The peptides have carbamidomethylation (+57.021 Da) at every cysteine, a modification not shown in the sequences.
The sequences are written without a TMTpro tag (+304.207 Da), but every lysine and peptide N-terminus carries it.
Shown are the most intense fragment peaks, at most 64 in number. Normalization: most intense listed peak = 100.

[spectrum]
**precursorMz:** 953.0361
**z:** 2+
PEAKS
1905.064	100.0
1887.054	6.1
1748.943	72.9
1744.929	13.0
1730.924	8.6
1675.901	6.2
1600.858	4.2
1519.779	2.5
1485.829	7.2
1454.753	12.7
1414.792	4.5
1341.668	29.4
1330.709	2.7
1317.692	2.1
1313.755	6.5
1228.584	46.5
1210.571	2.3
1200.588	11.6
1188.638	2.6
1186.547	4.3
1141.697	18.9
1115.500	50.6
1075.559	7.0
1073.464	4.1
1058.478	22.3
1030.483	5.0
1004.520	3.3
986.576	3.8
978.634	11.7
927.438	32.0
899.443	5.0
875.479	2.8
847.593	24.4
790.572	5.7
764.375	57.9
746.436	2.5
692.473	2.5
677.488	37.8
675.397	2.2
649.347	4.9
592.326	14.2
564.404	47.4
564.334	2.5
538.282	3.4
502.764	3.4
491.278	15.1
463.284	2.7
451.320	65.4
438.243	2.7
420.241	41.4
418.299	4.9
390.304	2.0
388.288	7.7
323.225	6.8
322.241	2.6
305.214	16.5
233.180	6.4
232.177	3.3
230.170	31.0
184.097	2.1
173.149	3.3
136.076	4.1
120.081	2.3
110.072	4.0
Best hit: DATGDYMGIILK [very high, 99%]
PTMs: only the fixed ones; Calculated monoisotopic mass: 1904.0574 Da; Bonds covered: 11 of 11; From protein: Laminin subunit alpha-5 (LOC103055002, A0A9F2R8Z5); Residues: 1139-1150
Assigned peaks: y_1 (451.320); y_2 (564.404); y_3 (677.488); y_4 (790.572); y_5 (847.593); y_6 (978.634); y_7 (1141.697); y_9 (1313.755); y_10 (1414.792); y_11 (1485.829); b_1 (420.241); b_2 (491.278); b_3 (592.326); b_4 (649.347); b_5 (764.375); b_6 (927.438); b_7 (1058.478); b_8 (1115.500); b_9 (1228.584); b_10 (1341.668); b_11 (1454.753); b_9-H2O (1210.571); a_2 (463.284); a_3 (564.334); a_6 (899.443); a_7 (1030.483); a_9 (1200.588); prec (1905.064); immonium Y (136.076); intact tag (305.214)

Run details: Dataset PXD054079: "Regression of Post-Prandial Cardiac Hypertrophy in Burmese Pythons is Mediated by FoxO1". The biological source of the sample is Python bivittatus. Sample details: material: heart ventricle tissue; mixed: pooled feeding timepoints (TMT multiplex). Peptides were generated by digestion with trypsin. Source instrument: Q Exactive HF-X. Peaks come from MaxQuant's processed lists, in which most multiply charged fragments are given as 1+.